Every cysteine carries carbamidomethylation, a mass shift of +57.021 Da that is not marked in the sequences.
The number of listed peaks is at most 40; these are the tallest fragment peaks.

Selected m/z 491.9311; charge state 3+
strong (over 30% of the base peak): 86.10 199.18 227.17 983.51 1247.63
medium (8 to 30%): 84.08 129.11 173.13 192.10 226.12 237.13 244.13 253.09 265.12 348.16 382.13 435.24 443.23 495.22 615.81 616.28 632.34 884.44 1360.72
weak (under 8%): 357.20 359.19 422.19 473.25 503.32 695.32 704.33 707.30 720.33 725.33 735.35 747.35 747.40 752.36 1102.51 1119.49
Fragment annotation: 503.32 y4+, 747.40 y6+ +DE, 884.44 y7+ +H, 983.51 y8+ +V, 1247.63 y10+ +YT, 1360.72 y11+ +I, 227.17 b2+ +II, 244.13 y2-H2O+, 615.81 y10-NH3++, 199.18 a2+, 237.13 internal VH, 495.22 internal HDEI, 86.10 imm L/I
Interpretation: IIYTVHDEIKDK
Posterior probability: 0.98
Modified residues: none
Explained intensity: 61%
Bond coverage: 6 of 11
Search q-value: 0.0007
Stretches of unproven order: Y3-T4, D7-E8, I9-K12

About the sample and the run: The sample under study is from Schistosoma haematobium. The sample: run type: fraction series; strain: Egyptian strain; extract: OFFGEL fraction, trypsin digest; fraction: 9. The peptides result from digestion with trypsin. The measurements were made on TripleTOF 5600.